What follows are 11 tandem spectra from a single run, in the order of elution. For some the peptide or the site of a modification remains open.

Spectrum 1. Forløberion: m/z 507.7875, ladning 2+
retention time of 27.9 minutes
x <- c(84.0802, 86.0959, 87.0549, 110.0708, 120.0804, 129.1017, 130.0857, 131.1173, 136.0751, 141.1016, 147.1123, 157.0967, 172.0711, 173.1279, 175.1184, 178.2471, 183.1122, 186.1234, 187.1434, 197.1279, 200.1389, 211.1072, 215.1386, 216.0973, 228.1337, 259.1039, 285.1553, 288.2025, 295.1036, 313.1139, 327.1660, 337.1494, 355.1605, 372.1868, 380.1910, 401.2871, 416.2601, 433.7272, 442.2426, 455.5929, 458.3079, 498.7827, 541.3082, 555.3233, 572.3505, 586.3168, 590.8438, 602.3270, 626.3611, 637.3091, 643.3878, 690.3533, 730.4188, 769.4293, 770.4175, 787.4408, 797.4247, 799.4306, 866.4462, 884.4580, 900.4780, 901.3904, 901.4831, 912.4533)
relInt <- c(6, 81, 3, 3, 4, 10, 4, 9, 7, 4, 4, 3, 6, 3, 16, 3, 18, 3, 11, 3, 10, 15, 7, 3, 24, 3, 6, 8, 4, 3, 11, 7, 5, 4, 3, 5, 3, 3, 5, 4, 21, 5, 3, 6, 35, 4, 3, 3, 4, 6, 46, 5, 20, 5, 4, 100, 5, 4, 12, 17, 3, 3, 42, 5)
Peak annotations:
| m/z | ion |
|---|---|
| 175.1184 | y1 |
| 288.2025 | y2 |
| 401.2871 | y3 |
| 458.3079 | y4 |
| 572.3505 | y5 |
| 643.3878 | y6 |
| 730.4188 | y7 |
| 787.4408 | y8 |
| 901.4831 | y9 |
| 228.1337 | b2 |
| 285.1553 | b3 |
| 372.1868 | b4 |
| 555.3233 | y5-NH3 |
| 626.3611 | y6-NH3 |
| 769.4293 | y8-H2O |
| 770.4175 | y8-NH3 |
| 884.4580 | y9-NH3 |
| 442.2426 | y9-H2O²⁺ |
| 211.1072 | b2-NH3 |
| 355.1605 | b4-NH3 |
| 200.1389 | a2 |
| 498.7827 | precursor-H2O²⁺ |
| 172.0711 | int NG |
| 216.0973 | int GSA |
| 259.1039 | int NGS |
| 86.0959 | imm. L/I |
| 87.0549 | imm. N |
Call: LNGSANGLIR - 99%
Chemical formula: C42H75N15O14

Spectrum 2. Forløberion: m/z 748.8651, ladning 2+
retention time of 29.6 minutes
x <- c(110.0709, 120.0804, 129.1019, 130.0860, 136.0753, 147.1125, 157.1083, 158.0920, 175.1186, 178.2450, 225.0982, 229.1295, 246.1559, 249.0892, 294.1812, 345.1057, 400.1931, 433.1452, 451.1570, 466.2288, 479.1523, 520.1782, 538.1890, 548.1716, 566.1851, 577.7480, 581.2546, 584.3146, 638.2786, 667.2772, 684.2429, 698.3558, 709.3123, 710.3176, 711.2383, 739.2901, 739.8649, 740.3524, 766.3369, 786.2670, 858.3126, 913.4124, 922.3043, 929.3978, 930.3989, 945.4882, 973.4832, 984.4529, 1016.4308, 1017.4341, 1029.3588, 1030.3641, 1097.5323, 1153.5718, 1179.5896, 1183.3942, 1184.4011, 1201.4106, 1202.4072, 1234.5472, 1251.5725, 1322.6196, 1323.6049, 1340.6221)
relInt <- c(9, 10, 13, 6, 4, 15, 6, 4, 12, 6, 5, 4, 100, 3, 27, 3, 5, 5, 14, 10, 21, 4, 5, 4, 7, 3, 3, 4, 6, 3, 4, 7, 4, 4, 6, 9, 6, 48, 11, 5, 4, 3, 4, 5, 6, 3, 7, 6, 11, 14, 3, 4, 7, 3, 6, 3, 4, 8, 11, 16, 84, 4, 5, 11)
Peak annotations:
| m/z | ion |
|---|---|
| 175.1186 | y1 |
| 246.1559 | y2 |
| 913.4124 | y7 |
| 984.4529 | y8 |
| 1097.5323 | y9 |
| 1340.6221 | y11 |
| 400.1931 | b3 |
| 584.3146 | b5 |
| 698.3558 | b6 |
| 973.4832 | b8 |
| 1251.5725 | b10 |
| 1322.6196 | b11 |
| 157.1083 | y1-H2O |
| 158.0920 | y1-NH3 |
| 229.1295 | y2-NH3 |
| 1323.6049 | y11-NH3 |
| 1234.5472 | b10-NH3 |
| 945.4882 | a8 |
| 739.8649 | precursor-H2O²⁺ |
| 740.3524 | precursor-NH3²⁺ |
| 120.0804 | imm. F |
| 136.0753 | imm. Y |
Call: RNEIANFQYDAR - 99%
Chemical formula: C64H97N21O21

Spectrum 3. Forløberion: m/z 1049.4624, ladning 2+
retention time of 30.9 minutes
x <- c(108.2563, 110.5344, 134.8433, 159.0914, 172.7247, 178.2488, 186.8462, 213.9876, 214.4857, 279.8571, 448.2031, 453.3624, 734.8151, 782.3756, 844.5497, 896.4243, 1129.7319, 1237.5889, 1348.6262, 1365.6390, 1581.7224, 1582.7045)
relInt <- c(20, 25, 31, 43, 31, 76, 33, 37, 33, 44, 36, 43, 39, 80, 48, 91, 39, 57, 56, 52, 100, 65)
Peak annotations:
| m/z | ion |
|---|---|
| 782.3756 | y6 |
| 896.4243 | y7 |
| 1237.5889 | y10 |
| 1365.6390 | y11 |
| 1581.7224 | y13 |
| 1348.6262 | y11-NH3 |
| 159.0914 | imm. W |
Call: EGGSWSEQNNINTNTYQR - 90%
Chemical formula: C86H128N28O34

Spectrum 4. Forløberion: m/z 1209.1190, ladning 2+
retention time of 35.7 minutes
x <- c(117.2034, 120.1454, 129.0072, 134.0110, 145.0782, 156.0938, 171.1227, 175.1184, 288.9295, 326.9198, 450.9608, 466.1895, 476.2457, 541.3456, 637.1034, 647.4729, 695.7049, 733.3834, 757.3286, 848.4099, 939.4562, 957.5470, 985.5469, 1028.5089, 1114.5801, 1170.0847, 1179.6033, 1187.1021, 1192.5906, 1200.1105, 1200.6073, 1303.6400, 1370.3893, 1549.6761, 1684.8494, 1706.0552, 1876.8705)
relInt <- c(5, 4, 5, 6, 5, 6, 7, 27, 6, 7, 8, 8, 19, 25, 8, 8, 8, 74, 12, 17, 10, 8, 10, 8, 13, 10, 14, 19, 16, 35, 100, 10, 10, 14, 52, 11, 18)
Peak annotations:
| m/z | ion |
|---|---|
| 175.1184 | y1 |
| 476.2457 | y4 |
| 733.3834 | y6 |
| 848.4099 | y7 |
| 1303.6400 | y11 |
| 1876.8705 | y16 |
| 541.3456 | b5 |
| 985.5469 | b9 |
| 1114.5801 | b10 |
| 1684.8494 | b15 |
| 957.5470 | a9 |
| 1200.1105 | precursor-H2O²⁺ |
| 1200.6073 | precursor-NH3²⁺ |
Call: ITGIRPAFEEVNLEDKEATER - 90%
Chemical formula: C104H169N29O37

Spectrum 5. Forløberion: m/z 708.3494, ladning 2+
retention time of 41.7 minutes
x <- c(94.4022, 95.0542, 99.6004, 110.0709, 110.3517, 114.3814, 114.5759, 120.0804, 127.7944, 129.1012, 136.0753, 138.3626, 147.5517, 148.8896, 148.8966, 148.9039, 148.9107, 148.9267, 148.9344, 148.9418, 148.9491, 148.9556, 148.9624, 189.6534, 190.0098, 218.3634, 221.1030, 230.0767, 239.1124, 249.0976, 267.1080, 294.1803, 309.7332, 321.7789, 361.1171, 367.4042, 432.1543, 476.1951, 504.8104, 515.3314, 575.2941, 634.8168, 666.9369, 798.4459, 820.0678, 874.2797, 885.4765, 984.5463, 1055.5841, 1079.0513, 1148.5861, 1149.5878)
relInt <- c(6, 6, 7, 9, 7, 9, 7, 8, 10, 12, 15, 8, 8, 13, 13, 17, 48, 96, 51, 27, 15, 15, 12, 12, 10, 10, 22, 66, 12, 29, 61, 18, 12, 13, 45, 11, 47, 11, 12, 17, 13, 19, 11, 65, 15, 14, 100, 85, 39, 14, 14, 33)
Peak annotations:
| m/z | ion |
|---|---|
| 515.3314 | y4 |
| 798.4459 | y7 |
| 885.4765 | y8 |
| 984.5463 | y9 |
| 1055.5841 | y10 |
| 230.0767 | b2 |
| 361.1171 | b3 |
| 432.1543 | b4 |
Call: DNMAVSPADLVQR - 99%
Chemical formula: C58H98N18O21S

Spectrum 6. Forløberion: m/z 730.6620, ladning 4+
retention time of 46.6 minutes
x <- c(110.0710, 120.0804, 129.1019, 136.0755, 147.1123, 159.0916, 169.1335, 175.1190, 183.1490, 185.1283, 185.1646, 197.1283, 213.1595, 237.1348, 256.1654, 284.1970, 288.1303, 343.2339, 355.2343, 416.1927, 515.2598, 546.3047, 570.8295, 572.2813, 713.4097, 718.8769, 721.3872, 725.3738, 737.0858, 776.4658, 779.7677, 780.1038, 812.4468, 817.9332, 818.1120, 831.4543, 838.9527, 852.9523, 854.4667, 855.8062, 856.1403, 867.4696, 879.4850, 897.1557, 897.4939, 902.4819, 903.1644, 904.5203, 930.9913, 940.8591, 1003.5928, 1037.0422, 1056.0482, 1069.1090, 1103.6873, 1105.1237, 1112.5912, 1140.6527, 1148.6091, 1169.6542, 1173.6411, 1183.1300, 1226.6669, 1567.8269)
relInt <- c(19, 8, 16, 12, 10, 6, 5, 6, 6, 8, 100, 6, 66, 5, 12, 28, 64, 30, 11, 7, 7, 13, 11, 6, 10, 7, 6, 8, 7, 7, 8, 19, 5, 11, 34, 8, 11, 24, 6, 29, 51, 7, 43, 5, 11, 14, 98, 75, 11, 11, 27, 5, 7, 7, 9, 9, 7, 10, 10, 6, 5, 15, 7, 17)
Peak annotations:
| m/z | ion |
|---|---|
| 147.1123 | y1 |
| 343.2339 | y3 |
| 776.4658 | y7 |
| 904.5203 | y9 |
| 1003.5928 | y10 |
| 1140.6527 | y11 |
| 570.8295 | y11²⁺ |
| 1069.1090 | y20²⁺ |
| 779.7677 | y22³⁺ |
| 1226.6669 | y23²⁺ |
| 818.1120 | y23³⁺ |
| 855.8062 | y24³⁺ |
| 879.4850 | y25³⁺ |
| 903.1644 | y26³⁺ |
| 940.8591 | y27³⁺ |
| 213.1595 | b2 |
| 284.1970 | b3 |
| 355.2343 | b4 |
| 129.1019 | y1-H2O |
| 185.1646 | a2 |
| 169.1335 | int PV-CO |
| 185.1283 | int LA |
| 197.1283 | int PV |
| 237.1348 | int HV |
| 256.1654 | int LAA |
| 110.0710 | imm. H |
| 120.0804 | imm. F |
| 780.1038 | y22³⁺ 13C |
| 856.1403 | y24³⁺ 13C |
Call: VLAALDEAGIVRDELTLHVGAGTFKPVK - 90%
Chemical formula: C132H219N35O39

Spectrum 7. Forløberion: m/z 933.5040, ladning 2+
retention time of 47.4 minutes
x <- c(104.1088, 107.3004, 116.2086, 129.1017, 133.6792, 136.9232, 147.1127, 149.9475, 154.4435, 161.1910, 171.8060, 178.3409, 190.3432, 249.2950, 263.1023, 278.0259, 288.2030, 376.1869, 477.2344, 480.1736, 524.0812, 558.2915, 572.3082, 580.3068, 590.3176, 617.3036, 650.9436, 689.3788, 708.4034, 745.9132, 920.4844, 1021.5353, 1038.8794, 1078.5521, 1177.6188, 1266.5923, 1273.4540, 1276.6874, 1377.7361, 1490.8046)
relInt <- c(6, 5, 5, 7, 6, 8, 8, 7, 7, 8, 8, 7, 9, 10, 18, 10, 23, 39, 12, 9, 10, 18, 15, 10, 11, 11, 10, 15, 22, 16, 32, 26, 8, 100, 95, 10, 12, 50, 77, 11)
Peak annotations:
| m/z | ion |
|---|---|
| 288.2030 | y2 |
| 580.3068 | y4 |
| 708.4034 | y5 |
| 920.4844 | y7 |
| 1021.5353 | y8 |
| 1078.5521 | y9 |
| 1177.6188 | y10 |
| 1276.6874 | y11 |
| 1377.7361 | y12 |
| 745.9132 | y13²⁺ |
| 263.1023 | b2 |
| 376.1869 | b3 |
| 590.3176 | b5 |
| 572.3082 | b5-H2O |
Call: FDIITVVGTPDKYEIR - 99%
Chemical formula: C86H136N20O26

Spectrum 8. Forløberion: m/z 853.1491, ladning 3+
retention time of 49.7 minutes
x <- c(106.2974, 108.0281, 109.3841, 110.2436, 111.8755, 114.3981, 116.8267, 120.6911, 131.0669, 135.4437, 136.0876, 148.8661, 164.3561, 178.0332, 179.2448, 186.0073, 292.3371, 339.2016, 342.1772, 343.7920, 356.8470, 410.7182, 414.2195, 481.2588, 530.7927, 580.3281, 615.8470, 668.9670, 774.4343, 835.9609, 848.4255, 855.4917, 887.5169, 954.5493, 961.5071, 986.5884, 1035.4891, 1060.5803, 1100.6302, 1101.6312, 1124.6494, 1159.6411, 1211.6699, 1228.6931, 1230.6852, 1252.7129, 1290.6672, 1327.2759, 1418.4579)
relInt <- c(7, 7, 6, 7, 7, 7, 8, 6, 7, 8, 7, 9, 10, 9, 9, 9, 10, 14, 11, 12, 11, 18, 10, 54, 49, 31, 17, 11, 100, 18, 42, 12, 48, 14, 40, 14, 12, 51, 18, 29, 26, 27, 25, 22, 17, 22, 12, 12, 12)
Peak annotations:
| m/z | ion |
|---|---|
| 774.4343 | y7 |
| 887.5169 | y8 |
| 986.5884 | y9 |
| 1100.6302 | y10 |
| 1228.6931 | y11 |
| 848.4255 | b8 |
| 961.5071 | b9 |
| 481.2588 | b9²⁺ |
| 1060.5803 | b10 |
| 530.7927 | b10²⁺ |
| 1159.6411 | b11 |
| 580.3281 | b11²⁺ |
| 1230.6852 | b12 |
| 615.8470 | b12²⁺ |
| 835.9609 | b16²⁺ |
| 1211.6699 | y11-NH3 |
| 342.1772 | int VQN |
Call: RYASVGDVIVVAVQNVIPSSDIKK - 90%
Chemical formula: C114H193N31O35

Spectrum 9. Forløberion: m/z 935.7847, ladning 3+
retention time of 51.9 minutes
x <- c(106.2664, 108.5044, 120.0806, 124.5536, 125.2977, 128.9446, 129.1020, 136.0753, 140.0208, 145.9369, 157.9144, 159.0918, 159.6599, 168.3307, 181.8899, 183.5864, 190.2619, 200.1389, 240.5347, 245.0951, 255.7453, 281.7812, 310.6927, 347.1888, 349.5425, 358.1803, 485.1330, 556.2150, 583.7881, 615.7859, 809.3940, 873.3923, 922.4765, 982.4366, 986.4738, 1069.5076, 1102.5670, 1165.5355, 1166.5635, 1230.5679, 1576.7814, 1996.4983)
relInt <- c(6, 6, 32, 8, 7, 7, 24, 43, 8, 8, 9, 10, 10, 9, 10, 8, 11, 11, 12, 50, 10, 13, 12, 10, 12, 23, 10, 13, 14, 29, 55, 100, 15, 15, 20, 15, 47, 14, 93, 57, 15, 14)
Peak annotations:
| m/z | ion |
|---|---|
| 873.3923 | y7 |
| 986.4738 | y8 |
| 1230.5679 | y10 |
| 615.7859 | y10²⁺ |
| 200.1389 | b2 |
| 1165.5355 | b10 |
| 809.3940 | y7-CH4SO |
| 922.4765 | y8-CH4SO |
| 1069.5076 | y9-CH4SO |
| 583.7881 | y10-CH4SO²⁺ |
| 1166.5635 | y20-NH3²⁺ |
| 245.0951 | int PM(ox) |
| 358.1803 | int LPM(ox) |
| 120.0806 | imm. F |
| 136.0753 | imm. Y |
Call: AKC(cam)PPETFSFPSLLPM(ox)IPGM(ox)YAYR - 60%; else another sequence or form - 40%

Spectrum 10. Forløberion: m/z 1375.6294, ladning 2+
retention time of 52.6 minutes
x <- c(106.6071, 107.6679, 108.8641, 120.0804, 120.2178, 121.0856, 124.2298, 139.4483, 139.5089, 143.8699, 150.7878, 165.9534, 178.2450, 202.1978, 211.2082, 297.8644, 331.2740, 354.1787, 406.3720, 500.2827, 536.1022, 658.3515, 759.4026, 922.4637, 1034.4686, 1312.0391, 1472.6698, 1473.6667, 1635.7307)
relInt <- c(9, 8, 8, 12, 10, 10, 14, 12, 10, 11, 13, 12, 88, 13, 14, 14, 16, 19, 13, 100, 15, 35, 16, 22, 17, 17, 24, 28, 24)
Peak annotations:
| m/z | ion |
|---|---|
| 500.2827 | y4 |
| 658.3515 | y6 |
| 759.4026 | y7 |
| 922.4637 | y8 |
| 1472.6698 | y13 |
| 1635.7307 | y14 |
| 354.1787 | int PQQ |
| 120.0804 | imm. F |
| 1473.6667 | y13 13C |
Call: FTFENLYSLYGDNTYYTGTPQQK - 90%
Chemical formula: C127H176N28O41

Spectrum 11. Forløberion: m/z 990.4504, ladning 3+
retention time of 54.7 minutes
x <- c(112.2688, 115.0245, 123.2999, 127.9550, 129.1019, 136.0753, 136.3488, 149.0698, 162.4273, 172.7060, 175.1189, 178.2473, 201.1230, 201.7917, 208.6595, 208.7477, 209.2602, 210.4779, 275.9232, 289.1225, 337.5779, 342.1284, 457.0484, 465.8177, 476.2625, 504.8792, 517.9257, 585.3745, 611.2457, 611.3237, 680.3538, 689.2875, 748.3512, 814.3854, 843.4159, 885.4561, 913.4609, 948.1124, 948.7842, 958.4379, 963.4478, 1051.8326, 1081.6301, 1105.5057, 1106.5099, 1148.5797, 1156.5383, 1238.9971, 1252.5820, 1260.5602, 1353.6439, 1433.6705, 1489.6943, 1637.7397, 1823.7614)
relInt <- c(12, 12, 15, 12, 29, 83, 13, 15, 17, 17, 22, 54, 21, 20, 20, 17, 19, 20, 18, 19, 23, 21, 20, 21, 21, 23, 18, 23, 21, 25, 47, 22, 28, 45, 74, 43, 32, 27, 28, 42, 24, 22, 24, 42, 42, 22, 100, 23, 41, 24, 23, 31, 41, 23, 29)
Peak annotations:
| m/z | ion |
|---|---|
| 175.1189 | y1 |
| 476.2625 | y4 |
| 680.3538 | y6 |
| 843.4159 | y7 |
| 958.4379 | y8 |
| 1105.5057 | y9 |
| 1252.5820 | y10 |
| 814.3854 | b6 |
| 913.4609 | b7 |
| 1156.5383 | b9 |
| 1489.6943 | y13-CH4SO |
| 885.4561 | a7 |
| 136.0753 | imm. Y |
| 1106.5099 | y9 13C |
Call: FRYPSYVQDIM(ox)GPM(ox)FFDYGFGPFR - 90%
Chemical formula: C142H189N31O36S2

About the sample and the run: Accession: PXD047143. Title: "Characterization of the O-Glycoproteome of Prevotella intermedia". The analysed material came from Prevotella intermedia ATCC 25611 = DSM 20706. Conditions of this sample: strain: ATCC 25611. The digest was prepared with trypsin. Data were collected on Orbitrap Fusion Lumos.